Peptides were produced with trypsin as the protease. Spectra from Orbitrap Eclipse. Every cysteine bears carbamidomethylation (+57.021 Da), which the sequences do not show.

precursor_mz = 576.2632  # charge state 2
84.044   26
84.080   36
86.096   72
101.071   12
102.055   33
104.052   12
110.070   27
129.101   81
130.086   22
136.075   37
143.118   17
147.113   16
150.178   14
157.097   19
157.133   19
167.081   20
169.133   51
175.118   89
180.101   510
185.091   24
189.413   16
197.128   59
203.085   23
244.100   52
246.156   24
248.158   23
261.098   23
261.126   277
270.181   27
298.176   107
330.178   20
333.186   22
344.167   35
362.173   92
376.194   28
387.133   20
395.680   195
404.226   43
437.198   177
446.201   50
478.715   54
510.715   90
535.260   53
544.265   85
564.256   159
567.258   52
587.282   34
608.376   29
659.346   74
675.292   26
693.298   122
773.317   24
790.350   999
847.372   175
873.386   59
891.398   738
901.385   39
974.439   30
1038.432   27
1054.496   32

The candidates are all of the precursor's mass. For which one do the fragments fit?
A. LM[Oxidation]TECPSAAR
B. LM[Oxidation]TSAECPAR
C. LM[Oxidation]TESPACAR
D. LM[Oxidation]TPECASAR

D
Totals of matched b and y ions: 10 for A, 9 for B, 10 for C and 13 for D.

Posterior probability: 99%
Assignments:
mz,ion
84.044,imm E-H2O
86.096,imm L/I
102.055,imm E
104.052,imm M
175.118,y1
197.128,b2-CH4SO
246.156,y2
261.126,b2
298.176,b3-CH4SO
333.186,y3
344.167,b3-H2O
362.173,b3
387.133,PEC internal
395.680,y7++
404.226,y4
437.198,y8-H2O++
446.201,y8++
510.715,y9-H2O++
544.265,precursor-CH4SO++
564.256,y5
567.258,precursor-H2O++
675.292,y6-H2O
693.298,y6
773.317,y7-NH3
790.350,y7
873.386,y8-H2O
891.398,y8
974.439,y9-CH4SO
1038.432,y9